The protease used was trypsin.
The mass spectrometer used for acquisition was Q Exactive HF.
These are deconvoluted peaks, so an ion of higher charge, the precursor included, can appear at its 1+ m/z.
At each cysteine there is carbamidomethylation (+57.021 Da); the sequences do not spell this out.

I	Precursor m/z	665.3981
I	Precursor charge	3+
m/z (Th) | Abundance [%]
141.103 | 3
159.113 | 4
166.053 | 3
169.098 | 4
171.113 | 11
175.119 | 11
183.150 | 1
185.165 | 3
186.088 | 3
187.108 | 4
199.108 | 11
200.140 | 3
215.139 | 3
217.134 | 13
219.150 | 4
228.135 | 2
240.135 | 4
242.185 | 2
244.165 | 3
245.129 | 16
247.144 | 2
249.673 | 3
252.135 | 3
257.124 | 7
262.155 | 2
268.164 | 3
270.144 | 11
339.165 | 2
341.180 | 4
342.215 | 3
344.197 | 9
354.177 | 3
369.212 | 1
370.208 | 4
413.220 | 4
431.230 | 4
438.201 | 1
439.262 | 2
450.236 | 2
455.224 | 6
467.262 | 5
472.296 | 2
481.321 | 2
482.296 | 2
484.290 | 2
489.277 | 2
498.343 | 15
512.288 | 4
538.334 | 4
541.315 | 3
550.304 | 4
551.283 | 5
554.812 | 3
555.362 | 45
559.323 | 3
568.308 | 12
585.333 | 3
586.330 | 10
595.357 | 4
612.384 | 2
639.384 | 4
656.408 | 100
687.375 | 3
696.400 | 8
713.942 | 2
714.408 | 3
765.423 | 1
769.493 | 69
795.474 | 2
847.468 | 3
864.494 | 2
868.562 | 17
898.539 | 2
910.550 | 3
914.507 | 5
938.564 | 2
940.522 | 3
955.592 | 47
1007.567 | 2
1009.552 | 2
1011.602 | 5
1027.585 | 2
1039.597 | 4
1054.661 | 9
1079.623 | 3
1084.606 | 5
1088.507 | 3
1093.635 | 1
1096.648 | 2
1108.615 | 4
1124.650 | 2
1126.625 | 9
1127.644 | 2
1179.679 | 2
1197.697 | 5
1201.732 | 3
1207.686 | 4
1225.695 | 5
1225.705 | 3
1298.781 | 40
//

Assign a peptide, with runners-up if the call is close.
TPAANLKPFVSVITGPLIR
Conf.: very strong

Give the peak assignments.
656.41 (y6), 769.49 (y7), 955.59 (y9), 555.36 (y5), 1298.78 (y12), 868.56 (y8), 245.13 (PF internal), 498.34 (y4), 217.13 (PF-CO internal), 568.31 (b6), 199.11 (b2), 171.11 (a2), 175.12 (y1), 270.14 (b3), 1126.63 (b11), 344.20 (PFV internal), 1054.66 (y10), 696.40 (b7), 257.12 (AAN internal), 455.22 (b5), 1197.70 (a12), 1011.60 (a10), 1225.70 (b12), 467.26 (PAANL internal), 551.28 (b6-NH3), 341.18 (b4), 595.36 (PAANLK internal), 1108.62 (b11-H2O), 219.15 (FV-CO internal), 159.11 (VS-CO internal), 1207.69 (b12-H2O), 370.21 (AANL internal), 240.14 (PAA internal), 550.30 (b6-H2O), 187.11 (VS internal), 169.10 (PA internal), 538.33 (y5-NH3), 431.23 (PFVS internal), 1039.60 (b10), 639.38 (y6-NH3), 252.14 (b3-H2O), 215.14 (IT internal), 268.16 (GPL internal), 1201.73 (y11), 186.09 (AN internal), 554.81 (b11-H2O^2), 354.18 (PAAN internal), 940.52 (b9), 249.67 (y4^2), 141.10 (PA-CO internal), 200.14 (NL-CO internal), 228.14 (NL internal), 242.19 (LK internal), 247.14 (FV internal), 713.94 (y13^2), 898.54 (y17^2), 938.56 (y9-NH3), 369.21 (ITGP internal), 438.20 (b5-NH3)